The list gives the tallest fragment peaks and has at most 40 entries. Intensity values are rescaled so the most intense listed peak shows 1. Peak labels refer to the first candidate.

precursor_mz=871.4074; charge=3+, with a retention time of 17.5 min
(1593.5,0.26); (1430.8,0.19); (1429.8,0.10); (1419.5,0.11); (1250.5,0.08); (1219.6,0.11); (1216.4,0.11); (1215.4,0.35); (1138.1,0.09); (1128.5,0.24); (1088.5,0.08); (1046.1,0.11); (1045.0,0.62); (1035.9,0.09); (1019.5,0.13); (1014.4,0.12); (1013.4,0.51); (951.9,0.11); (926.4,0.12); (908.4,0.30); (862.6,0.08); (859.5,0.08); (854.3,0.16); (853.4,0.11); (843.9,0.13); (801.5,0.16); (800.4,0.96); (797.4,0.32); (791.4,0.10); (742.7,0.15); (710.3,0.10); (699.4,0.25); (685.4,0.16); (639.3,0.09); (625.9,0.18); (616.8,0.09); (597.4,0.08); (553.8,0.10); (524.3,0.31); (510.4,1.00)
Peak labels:
510.4: b8++
524.3: y4
553.8: b9++
597.4: b10++
616.8: b11-H2O++
625.9: b11++
639.3: y5
699.4: b12++
710.3: y6
742.7: b13++
791.4: b14-H2O++
797.4: y7
800.4: b14++
843.9: b15++
908.4: b16++
926.4: y8
951.9: b17++
1013.4: y9
1014.4: y9 isotope
1019.5: b8
1035.9: b19-H2O++
1045.0: b19++
1088.5: b20++ or b9-H2O
1128.5: y10
1138.1: b21++
1215.4: y11
1216.4: y11 isotope
1219.6: b22++
1250.5: b11
1419.5: y13
1593.5: y15
Suggested sequence: [TMT6plex]-RSSASVSDSSGFSDSESADSVYR, probability 99%
Calculated monoisotopic mass: 2611.1837 Da
Share of listed intensity explained: 86%
Cleavages seen: 14 of 22
Precursor neutral mass: 2611.200 Da
Order taken from the database: R1-D8, S20-V21

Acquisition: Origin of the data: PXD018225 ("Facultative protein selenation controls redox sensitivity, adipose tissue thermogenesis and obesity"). The sample material stems from Mus musculus. The sample was digested using trypsin. Fragmentation was carried out by CID, with LTQ Orbitrap Velos as the instrument. Fragment m/z values are accurate only to about 0.5.